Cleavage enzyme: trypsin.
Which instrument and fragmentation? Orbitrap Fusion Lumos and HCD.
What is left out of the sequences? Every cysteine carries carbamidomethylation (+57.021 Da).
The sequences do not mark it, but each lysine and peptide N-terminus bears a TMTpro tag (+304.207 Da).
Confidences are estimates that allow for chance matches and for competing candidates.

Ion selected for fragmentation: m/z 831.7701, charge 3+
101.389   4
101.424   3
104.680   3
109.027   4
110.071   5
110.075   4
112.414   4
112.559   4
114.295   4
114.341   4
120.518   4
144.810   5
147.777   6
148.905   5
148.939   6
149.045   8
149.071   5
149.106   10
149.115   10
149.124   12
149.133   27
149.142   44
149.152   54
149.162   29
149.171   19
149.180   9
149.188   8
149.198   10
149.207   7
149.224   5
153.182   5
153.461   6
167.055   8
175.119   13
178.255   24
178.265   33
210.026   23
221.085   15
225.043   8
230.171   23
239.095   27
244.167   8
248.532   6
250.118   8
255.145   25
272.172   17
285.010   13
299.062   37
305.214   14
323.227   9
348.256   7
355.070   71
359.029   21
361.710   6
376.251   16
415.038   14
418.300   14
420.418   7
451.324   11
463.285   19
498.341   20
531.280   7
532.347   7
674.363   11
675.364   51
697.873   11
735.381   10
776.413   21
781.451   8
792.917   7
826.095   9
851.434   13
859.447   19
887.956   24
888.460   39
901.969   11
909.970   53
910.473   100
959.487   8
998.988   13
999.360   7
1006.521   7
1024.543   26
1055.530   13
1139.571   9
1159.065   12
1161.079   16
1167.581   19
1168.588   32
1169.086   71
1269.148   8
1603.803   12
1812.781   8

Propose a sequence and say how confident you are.
ASPDTPPERVDENGPELLPR, probability 99%

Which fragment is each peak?
910.473 (y16 2+ iso1), 909.970 (y16 2+), 675.364 (b4), 1024.543 (y9), 255.145 (y2-NH3), 776.413 (b5), 498.341 (y4), 463.285 (b2), 859.447 (y15 2+), 272.172 (y2), 376.251 (b1), 305.214 (whole tag), 175.119 (y1), 1603.803 (y14-NH3), 697.873 (y12 2+), 735.381 (b11 2+), 826.095 (prec-NH3 3+), 1139.571 (y10), 781.451 (y7), 532.347 (a3), 348.256 (a1)

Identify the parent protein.
Stalled ribosome sensor GCN1 (Gcn1, E9PVA8), residues 1018 to 1037.

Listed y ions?
y1, y2, y4, y7, y9, y10, y12, y15 and y16.

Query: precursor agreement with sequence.
+2.1 ppm, based on a calculated m/z of 831.7683.

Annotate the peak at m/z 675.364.
Identity of m/z 675.364: b4 - the first 4 residues (ASPD), charge 1+.